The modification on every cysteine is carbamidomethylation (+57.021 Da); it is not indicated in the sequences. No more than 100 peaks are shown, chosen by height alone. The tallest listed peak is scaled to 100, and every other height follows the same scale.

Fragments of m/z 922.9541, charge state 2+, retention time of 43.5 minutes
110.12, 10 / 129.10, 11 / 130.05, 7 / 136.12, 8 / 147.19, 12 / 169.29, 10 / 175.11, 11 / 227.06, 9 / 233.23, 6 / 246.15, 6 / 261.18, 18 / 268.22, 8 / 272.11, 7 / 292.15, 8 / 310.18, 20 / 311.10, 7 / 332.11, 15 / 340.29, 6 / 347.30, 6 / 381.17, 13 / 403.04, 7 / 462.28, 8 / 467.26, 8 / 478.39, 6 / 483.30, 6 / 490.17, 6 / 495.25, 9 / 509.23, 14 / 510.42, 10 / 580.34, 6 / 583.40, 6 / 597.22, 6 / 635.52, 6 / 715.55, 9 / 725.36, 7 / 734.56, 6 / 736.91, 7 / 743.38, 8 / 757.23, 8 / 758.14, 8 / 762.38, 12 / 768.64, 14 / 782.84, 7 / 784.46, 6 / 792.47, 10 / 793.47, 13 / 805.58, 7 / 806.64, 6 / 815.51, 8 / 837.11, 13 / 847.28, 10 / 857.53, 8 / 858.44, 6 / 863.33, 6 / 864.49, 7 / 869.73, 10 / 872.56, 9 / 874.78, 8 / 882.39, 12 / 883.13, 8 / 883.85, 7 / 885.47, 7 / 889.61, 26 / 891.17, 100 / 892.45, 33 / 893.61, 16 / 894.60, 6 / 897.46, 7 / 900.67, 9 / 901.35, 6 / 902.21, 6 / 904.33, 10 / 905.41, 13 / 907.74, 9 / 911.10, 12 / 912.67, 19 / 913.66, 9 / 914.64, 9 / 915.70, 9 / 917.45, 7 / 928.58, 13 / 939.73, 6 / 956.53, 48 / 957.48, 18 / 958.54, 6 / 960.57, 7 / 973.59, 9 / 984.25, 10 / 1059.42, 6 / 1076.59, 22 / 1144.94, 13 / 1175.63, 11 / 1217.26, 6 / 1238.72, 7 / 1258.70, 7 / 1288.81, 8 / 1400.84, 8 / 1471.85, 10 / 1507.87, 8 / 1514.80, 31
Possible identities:
1) RYM[Oxidation]PGYTAPPSLNAYK: confident, 99%
Modified residues: oxidation on M3
Elemental formula: C84H125N21O24S
Calculated monoisotopic mass: 1843.8927 Da
Precursor error: +0.5 ppm
Intensity explained: 22%
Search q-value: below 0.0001
Taxon: Toxoplasma gondii
Peak assignments: 147.19 y1 +K | 310.18 y2 +Y | 381.17 y3 +A | 495.25 y4 +N | 792.47 y7 +PSL | 889.61 y8 +P | 960.57 y9 +A | 467.26 b3 +RYM[Oxidation] | 784.46 b6 +PGY | 885.47 b7 +T | 956.53 b8 +A | 768.64 b14(2+) | 478.39 y4-17 | 872.56 y8-17 | 857.53 a7 | 129.10 a1 or y1-18 | 136.12 imm(Y) | 957.48 b8+i

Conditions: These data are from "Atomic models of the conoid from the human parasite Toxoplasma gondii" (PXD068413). The biological source of the sample is Toxoplasma gondii. Enzymatic digestion was performed using trypsin. The mass spectrometer was Orbitrap Eclipse. Low-resolution MS/MS; allow 0.5 m/z on fragment masses.